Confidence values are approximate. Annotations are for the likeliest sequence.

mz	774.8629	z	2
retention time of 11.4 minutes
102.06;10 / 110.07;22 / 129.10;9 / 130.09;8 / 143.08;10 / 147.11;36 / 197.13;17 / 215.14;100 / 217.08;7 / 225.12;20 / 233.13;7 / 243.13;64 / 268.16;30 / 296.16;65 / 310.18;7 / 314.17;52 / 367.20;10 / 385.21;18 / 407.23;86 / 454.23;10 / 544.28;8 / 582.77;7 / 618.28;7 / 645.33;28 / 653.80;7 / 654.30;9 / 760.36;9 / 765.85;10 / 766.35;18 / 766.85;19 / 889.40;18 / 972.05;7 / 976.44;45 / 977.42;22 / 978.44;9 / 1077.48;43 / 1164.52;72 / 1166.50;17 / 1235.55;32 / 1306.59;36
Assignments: y1 +K = 147.11, y2 +Y = 310.18, y3 +P = 407.23, y4 +H = 544.28, y5 +T = 645.33, y6 +D = 760.36, y7 +E = 889.40, y8 +S = 976.44, y9 +T = 1077.48, y10 +S = 1164.52, y10^2 = 582.77, y11 +A = 1235.55, y11^2 = 618.28, y12 +A = 1306.59, y12^2 = 653.80, b2 +EL = 243.13, b3 +A = 314.17, b4 +A = 385.21, y1-18 = 129.10, y1-17 = 130.09, b2-18 = 225.12, b3-18 = 296.16, b4-18 = 367.20, b5-18 = 454.23, a1 = 102.06, a2 = 215.14, precursor-18^2 = 765.85, precursor-17^2 = 766.35, int. AA = 143.08, int. SE = 217.08, Imm-H = 110.07, y12^2+i = 654.30, precursor-17^2+i = 766.85
Matches: {"ELAASTSEDTHPYK": 0.99}
Formula: C66H101N17O26
Calculated mass: 1547.7104 Da
Error: +0.6 ppm
Intensity explained: 89%
Neutral mass: 1547.711 Da
Residues the ladder does not order: E1-L2

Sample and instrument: The sample was taken from Homo sapiens. The sample: method: Q Exactive, LC-MS/MS. Protein digestion was performed with trypsin. Peptide fragmentation: HCD.